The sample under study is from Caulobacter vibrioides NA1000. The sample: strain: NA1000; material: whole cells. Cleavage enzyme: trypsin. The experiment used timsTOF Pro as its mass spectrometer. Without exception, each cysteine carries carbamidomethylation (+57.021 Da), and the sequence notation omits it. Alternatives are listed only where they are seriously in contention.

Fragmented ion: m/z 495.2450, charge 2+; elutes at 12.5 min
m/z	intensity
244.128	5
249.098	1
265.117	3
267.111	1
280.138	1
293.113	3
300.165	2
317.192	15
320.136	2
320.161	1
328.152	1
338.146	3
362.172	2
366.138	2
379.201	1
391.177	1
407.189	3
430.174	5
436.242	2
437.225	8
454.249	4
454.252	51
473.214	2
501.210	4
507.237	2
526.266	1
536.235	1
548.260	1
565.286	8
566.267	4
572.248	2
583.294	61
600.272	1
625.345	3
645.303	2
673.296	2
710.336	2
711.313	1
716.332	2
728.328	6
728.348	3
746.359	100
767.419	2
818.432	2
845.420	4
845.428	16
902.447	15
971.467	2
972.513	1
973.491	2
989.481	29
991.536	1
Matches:
- SGVYEHAAR, probability 99%
Modified residues: none
Molecular formula: C42H64N14O14
Precursor error: +2.8 ppm
Intensity explained: 88%
Bonds covered: 6 of 8
Protein match: S-formylglutathione hydrolase (CCNA_02600, A0A0H3CB24)
Order not shown by the fragments: A7-R9
Fragment ions: y6 746.359, y5 583.294, y4 454.252, p 989.481, y7 845.428, y8 902.447, y3 317.192, y4-NH3 437.225, y5-H2O 565.286, int. YEH 430.174, b3 244.128, y5-NH3 566.267, int. YEHA 501.210, y6-H2O 728.348, int. EHA 338.146, int. YE 293.113, int. YE-CO 265.117, b4 407.189, y4-H2O 436.242, a6 645.303, b6 673.296, y3-NH3 300.165, int. EHA-H2O 320.136, b5 536.235, int. GVY 320.161, int. EH-H2O 249.098, int. EH 267.111, int. HAA 280.138